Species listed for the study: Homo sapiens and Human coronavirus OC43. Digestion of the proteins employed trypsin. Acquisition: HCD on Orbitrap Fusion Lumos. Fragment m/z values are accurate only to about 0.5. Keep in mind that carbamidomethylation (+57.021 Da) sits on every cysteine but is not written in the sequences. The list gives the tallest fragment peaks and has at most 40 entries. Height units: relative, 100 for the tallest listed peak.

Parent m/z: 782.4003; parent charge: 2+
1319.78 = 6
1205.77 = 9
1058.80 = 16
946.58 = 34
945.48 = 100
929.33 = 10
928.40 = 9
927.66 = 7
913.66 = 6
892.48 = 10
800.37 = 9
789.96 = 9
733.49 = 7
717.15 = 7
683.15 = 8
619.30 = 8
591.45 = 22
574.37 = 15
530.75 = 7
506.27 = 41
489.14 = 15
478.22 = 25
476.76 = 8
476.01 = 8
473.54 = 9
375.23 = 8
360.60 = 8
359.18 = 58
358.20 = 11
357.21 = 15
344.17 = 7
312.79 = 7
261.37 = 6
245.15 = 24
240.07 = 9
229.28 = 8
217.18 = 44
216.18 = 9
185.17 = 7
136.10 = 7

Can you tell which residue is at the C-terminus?
K, that is, lysine.

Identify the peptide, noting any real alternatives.
PFNFLPMQINTNK
Confidence in the match: very high, 98%
Alternative assignments: none found

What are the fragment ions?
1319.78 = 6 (y11)
1205.77 = 9 (y10)
1058.80 = 16 (none)
946.58 = 34 (y8 isotope)
945.48 = 100 (y8)
929.33 = 10 (none)
928.40 = 9 (y8-NH3)
927.66 = 7 (none)
913.66 = 6 (none)
892.48 = 10 (none)
800.37 = 9 (none)
789.96 = 9 (none)
733.49 = 7 (none)
717.15 = 7 (none)
683.15 = 8 (none)
619.30 = 8 (b5)
591.45 = 22 (a5)
574.37 = 15 (none)
530.75 = 7 (none)
506.27 = 41 (b4)
489.14 = 15 (b4-NH3)
478.22 = 25 (a4)
476.76 = 8 (none)
476.01 = 8 (none)
473.54 = 9 (y8²⁺)
375.23 = 8 (none)
360.60 = 8 (none)
359.18 = 58 (b3)
358.20 = 11 (none)
357.21 = 15 (none)
344.17 = 7 (y3-H2O)
312.79 = 7 (none)
261.37 = 6 (y2)
245.15 = 24 (b2)
240.07 = 9 (none)
229.28 = 8 (none)
217.18 = 44 (a2)
216.18 = 9 (none)
185.17 = 7 (none)
136.10 = 7 (none)

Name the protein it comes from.
Pericentriolar material 1 protein (PCM1, Q15154, Homo sapiens), residues 140 to 152.